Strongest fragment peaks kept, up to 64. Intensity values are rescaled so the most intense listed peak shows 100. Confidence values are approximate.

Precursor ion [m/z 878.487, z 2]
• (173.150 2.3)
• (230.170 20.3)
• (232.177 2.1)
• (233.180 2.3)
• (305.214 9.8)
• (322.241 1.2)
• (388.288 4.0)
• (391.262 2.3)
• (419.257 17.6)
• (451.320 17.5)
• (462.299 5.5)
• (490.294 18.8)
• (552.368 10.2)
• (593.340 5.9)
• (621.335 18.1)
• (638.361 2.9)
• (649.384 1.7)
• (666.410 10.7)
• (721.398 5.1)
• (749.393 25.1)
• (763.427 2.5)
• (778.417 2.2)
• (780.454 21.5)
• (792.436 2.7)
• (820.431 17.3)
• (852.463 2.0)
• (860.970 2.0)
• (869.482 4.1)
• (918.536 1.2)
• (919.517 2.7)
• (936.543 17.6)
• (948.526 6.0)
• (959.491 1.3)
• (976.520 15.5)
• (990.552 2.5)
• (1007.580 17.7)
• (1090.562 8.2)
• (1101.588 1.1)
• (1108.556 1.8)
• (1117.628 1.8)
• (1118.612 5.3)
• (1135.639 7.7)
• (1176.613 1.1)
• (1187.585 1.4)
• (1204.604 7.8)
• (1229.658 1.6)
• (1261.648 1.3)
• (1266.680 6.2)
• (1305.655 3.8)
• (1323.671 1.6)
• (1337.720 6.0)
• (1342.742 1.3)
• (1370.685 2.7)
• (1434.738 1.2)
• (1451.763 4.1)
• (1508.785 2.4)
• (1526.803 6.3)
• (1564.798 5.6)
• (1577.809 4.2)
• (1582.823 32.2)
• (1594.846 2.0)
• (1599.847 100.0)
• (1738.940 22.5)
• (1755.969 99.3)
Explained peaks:
y1+: 451.32
y2+: 552.37
y3+: 666.41
y4+: 780.45
y6+: 936.54
y7+: 1007.58
y8+: 1135.64
y9+: 1266.68
y10+: 1337.72
b1+: 419.26
b2+: 490.29
b3+: 621.34
b4+: 749.39
b5+: 820.43
b7+: 976.52
b8+: 1090.56
b9+: 1204.60
b10+: 1305.66
y3-NH3+: 649.38
y4-NH3+: 763.43
y6-H2O+: 918.54
y6-NH3+: 919.52
y7-NH3+: 990.55
y8-H2O+: 1117.63
y8-NH3+: 1118.61
b7-NH3+: 959.49
b9-NH3+: 1187.59
a1+: 391.26
a2+: 462.30
a3+: 593.34
a4+: 721.40
a5+: 792.44
a7+: 948.53
a9+: 1176.61
precursor-H2O++: 869.48
precursor+: 1755.97
cleaved tag: 305.21
Candidate: (tmtpro)-NAMQAGVNNTK(tmtpro)
Reliability: 99%
Modifications: a TMTpro tag on the N-terminus and a TMTpro tag on K11 | Chemical formula: C61[13C]14H128N18[15N]4O23S | Monoisotopic mass: 1754.9594 Da | Bonds covered: 9 of 10 | From protein: NADH dehydrogenase [ubiquinone] iron-sulfur protein 4, mitochondrial (NDUFS4, A0A9F2R251) | Position in protein: 93-103 | Neutral mass: 1754.959 Da | Residues the ladder does not order: G6-V7

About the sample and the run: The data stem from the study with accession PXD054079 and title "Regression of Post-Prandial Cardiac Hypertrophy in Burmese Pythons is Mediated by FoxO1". The sample was prepared from Python bivittatus. Sample conditions: material: heart ventricle tissue; mixed: pooled feeding timepoints (TMT multiplex). Proteins were digested with trypsin. Recorded on Q Exactive HF-X. The software merged each recognised isotope cluster into one peak at charge 1.